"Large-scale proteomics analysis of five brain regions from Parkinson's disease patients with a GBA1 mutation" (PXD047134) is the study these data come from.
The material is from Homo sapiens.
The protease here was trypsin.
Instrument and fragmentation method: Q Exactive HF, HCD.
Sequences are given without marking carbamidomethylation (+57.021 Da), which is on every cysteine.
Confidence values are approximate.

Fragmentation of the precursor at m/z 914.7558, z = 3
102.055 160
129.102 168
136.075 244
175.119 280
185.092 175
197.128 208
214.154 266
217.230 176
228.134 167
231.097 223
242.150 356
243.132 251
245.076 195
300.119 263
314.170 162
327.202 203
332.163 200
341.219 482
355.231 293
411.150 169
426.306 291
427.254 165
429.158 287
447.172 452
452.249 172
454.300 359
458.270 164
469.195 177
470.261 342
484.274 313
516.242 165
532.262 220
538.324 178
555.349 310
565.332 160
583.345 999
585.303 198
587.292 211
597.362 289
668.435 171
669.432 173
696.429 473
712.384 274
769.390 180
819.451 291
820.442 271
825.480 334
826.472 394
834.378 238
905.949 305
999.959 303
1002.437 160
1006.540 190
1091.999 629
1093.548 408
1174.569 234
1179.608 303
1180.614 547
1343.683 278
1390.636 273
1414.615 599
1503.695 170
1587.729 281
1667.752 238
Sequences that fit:
#1 ESTEIPSPFSPGVPWEYHDSNPNR: good
Chemical formula: C122H172N32O41; Theoretical neutral mass: 2741.2358 Da; Error: +3.6 ppm
Ion assignments: 1091.999 is y(19)^2+, 1414.615 is y(11), 447.172 is b(4), 999.959 is y(17)^2+, 429.158 is b(4)-18, 175.119 is y(1), 300.119 is b(3)-18, 136.075 is immonium Y, 834.378 is y(14)^2+, 1667.752 is y(14), 587.292 is y(5), 332.163 is internal SPF, 585.303 is internal PFSPGV, 516.242 is internal PSPFS, 1002.437 is y(8), 102.055 is a(1)